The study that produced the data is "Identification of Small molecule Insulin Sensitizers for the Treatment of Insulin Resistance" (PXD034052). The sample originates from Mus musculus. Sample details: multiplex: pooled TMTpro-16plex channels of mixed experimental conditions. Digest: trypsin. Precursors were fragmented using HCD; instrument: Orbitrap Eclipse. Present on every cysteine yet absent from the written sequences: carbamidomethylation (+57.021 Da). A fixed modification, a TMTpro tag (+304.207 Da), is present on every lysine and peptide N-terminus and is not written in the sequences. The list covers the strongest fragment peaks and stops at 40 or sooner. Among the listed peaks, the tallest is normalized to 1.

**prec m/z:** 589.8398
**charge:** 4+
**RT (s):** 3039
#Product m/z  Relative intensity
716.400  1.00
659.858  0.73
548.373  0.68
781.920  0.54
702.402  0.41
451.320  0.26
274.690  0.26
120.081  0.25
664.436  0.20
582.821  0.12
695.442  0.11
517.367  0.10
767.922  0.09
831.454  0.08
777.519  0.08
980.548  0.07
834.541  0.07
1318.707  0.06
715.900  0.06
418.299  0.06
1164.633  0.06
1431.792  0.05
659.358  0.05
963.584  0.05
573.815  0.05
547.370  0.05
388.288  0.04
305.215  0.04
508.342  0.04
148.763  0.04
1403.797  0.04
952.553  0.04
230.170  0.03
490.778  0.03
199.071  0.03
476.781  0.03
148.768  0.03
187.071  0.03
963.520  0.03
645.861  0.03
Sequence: YRDQIPSPGLMVFPK (99%)
Mods: only the fixed ones
Matched intensity: 75%
Cleavages seen: 8 of 14
Measured neutral mass: 2355.330 Da
Peak identities: imm(F) (120.081) | y2++ (274.690) | intact tag (305.215) | y1+ (451.320) | b5++ (490.778) | y2+ (548.373) | b7-H2O++ (573.815) | b7++ (582.821) | b9++ (659.858) | y3+ (695.442) | b10++ (716.400) | b11++ (781.920) | b12++ (831.454) | a5+ (952.553) | b5-NH3+ (963.520) | b5+ (980.548) | b7+ (1164.633) | b9+ (1318.707) | a10+ (1403.797) | b10+ (1431.792)